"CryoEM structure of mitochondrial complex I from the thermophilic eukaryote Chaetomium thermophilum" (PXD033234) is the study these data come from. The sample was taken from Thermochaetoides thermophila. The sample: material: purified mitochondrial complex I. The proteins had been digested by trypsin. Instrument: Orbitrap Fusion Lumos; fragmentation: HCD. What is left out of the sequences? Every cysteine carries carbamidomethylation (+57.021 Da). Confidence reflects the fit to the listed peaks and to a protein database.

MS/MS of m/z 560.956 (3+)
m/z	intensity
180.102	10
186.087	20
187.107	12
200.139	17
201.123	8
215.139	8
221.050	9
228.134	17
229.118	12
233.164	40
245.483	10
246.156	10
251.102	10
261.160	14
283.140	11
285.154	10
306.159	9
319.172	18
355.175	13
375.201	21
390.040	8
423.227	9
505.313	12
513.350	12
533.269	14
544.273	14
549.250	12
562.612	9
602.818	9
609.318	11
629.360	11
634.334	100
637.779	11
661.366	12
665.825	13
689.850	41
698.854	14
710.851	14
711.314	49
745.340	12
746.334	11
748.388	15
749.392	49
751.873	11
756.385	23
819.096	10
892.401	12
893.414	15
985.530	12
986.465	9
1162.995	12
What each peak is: {"y11^2": 634.334, "y12-H2O^2": 689.850, "y6": 756.385, "b2": 186.087, "y13^2": 748.388, "y12^2": 698.854, "y8": 985.530, "y5": 609.318, "internal-PGQ": 283.140, "b3": 285.154, "y2": 306.159}
Call: NAVEPGQTKFGVFRM
How sure: 99%
Close rivals: n/a
Monoisotopic mass: 1679.8454 Da
Explained intensity: 31%
Cleavages seen: 7 of 14
Source protein: methylcrotonoyl-CoA carboxylase (CTHT_0013320, G0S1E6)
Taxon: Chaetomium thermophilum
Precursor neutral mass: 1679.846 Da
Residues the ladder does not order: N1-A2, P5-Q7, T8-K9, G11-F13, R14-M15